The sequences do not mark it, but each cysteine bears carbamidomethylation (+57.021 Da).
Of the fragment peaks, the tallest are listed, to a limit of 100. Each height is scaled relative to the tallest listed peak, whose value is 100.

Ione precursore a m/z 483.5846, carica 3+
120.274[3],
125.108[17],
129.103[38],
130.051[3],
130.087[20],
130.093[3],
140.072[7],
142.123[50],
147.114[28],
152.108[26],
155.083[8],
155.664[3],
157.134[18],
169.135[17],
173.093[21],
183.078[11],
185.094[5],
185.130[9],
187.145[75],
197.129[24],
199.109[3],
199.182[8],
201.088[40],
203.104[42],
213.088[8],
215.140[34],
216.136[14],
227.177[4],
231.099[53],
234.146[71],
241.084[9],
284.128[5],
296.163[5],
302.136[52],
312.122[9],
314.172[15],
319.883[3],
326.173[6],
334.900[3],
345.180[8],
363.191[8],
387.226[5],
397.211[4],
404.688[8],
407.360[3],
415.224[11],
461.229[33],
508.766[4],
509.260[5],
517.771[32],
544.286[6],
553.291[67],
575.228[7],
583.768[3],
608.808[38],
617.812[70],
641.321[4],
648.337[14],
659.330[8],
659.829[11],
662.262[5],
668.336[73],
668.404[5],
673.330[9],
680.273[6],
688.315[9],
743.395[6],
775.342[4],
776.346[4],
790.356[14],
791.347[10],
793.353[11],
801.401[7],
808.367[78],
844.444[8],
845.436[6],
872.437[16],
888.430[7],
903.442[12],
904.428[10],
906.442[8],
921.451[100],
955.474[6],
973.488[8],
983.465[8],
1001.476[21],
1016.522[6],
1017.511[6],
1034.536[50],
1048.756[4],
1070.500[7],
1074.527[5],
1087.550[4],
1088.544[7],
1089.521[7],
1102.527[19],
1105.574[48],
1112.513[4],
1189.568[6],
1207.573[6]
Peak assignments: 147.11 y1+, 234.15 y2+, 363.19 y3+, 648.34 y5+, 808.37 y6+, 404.69 y6++, 921.45 y7+, 461.23 y7++, 1034.54 y8+, 517.77 y8++, 1105.57 y9+, 553.29 y9++, 617.81 y10++, 668.34 y11++, 215.14 b2+, 415.22 b4+, 129.10 y1-H2O+, 130.09 y1-NH3+, 216.14 y2-H2O+, 345.18 y3-H2O+, 173.09 y3-H2O++, 790.36 y6-H2O+, 791.35 y6-NH3+, 903.44 y7-H2O+, 904.43 y7-NH3+, 1016.52 y8-H2O+, 1017.51 y8-NH3+, 508.77 y8-H2O++, 509.26 y8-NH3++, 1088.54 y9-NH3+, 544.29 y9-H2O++, 608.81 y10-H2O++, 659.33 y11-H2O++, 659.83 y11-NH3++, 197.13 b2-H2O+, 326.17 b3-H2O+, 397.21 b4-H2O+, 187.15 a2+, 387.23 a4+, 157.13 int(AL-CO), 183.08 int(EA-H2O), 185.13 int(AL), 199.18 int(LL-CO), 201.09 int(EA), 203.10 int(TE-CO), 213.09 int(TE-H2O), 227.18 int(LL), 231.10 int(TE), 284.13 int(TEA-H2O), 296.16 int(EAL-H2O), 302.14 int(TEA), 314.17 int(EAL), 575.23 int(CREE)
Possible sequences:
* LTEALLCREESK [0.99]
Mods: only the fixed ones
Chemical formula: C60H105N17O22S
Calculated mass: 1447.7341 Da
Matched intensity: 77%
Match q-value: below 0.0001
Protein: ubiquitinyl hydrolase 1 (LOC113492721, A0A7E5VD15)
Observed mass: 1447.732 Da
Residues whose order the peaks leave open: R8-E9

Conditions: Sample source (organism): Trichoplusia ni. Digest: trypsin. The measurements used Orbitrap Exploris 480 as the mass spectrometer and HCD for fragmentation.